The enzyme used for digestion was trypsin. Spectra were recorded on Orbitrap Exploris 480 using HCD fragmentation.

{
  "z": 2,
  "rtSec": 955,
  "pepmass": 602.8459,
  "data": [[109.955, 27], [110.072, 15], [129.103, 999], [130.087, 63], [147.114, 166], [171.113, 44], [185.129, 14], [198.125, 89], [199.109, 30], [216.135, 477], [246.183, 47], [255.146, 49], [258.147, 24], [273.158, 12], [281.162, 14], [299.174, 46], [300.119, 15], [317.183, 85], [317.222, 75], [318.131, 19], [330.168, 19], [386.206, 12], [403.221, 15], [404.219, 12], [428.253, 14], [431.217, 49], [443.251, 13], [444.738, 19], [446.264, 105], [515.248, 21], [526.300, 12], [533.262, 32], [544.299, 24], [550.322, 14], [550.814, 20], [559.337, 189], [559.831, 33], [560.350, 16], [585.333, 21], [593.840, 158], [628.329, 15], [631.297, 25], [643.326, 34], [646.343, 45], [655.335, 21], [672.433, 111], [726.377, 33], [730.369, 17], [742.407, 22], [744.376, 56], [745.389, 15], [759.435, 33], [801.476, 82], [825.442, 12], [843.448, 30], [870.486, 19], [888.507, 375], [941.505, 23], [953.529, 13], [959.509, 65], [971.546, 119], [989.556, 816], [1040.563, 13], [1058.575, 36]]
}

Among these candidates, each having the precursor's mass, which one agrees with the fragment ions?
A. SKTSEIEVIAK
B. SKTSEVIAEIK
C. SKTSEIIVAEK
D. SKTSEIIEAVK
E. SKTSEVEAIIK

D, that is, SKTSEIIEAVK. Per candidate, the matched b and y ions number 12 for A, 11 for B, 14 for C, 17 for D and 11 for E.

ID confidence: 0.99
Ions assigned:
147.11 y1+
246.18 y2+
317.22 y3+
446.26 y4+
672.43 y6+
801.48 y7+
888.51 y8+
989.56 y9+
559.34 y10++
216.14 b2+
317.18 b3+
404.22 b4+
533.26 b5+
646.34 b6+
759.44 b7+
444.74 b8++
959.51 b9+
1058.58 b10+
129.10 y1-H2O+
130.09 y1-NH3+
428.25 y4-H2O+
870.49 y8-H2O+
971.55 y9-H2O+
550.32 y10-H2O++
550.81 y10-NH3++
198.13 b2-H2O+
199.11 b2-NH3+
299.17 b3-H2O+
386.21 b4-H2O+
515.25 b5-H2O+
628.33 b6-H2O+
742.41 b7-NH3+
941.51 b9-H2O+
1040.56 b10-H2O+
593.84 parent-H2O++
171.11 internal AV
300.12 internal TSE-H2O
318.13 internal TSE
330.17 internal SEI
431.22 internal TSEI
443.25 internal SEII